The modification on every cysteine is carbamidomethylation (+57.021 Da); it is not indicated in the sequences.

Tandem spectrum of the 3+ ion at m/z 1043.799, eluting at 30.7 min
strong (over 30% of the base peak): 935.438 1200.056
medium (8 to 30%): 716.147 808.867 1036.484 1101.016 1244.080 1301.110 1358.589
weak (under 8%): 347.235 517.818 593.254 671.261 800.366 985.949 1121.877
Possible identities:
* ALNDDDSPTETTPGVGSAVEDRPPDSSEDR - 0.90
Modified residues: none | Calculated mass: 3128.3654 Da | Bonds covered: 8 of 29 | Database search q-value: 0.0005 | Peptide ends: one end was not made by the enzyme | Residues the ladder does not order: A1-D4, D5-S7, P8-T9, P13-V15, G16-D25, S26-R30
Annotated peaks: 593.254 -> y5; 808.867 -> y15²⁺; 935.438 -> y18²⁺; 985.949 -> y19²⁺; 1036.484 -> y20²⁺; 1101.016 -> y21²⁺; 1200.056 -> y23²⁺; 1358.589 -> y26²⁺

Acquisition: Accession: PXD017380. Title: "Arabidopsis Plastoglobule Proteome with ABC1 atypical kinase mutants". Organism: Arabidopsis thaliana. Sample details: strain: Col-0; time: 2.5 weeks growth; medium: soil, 16 hour photoperiod. Proteins were digested with trypsin. Data were collected on Q Exactive.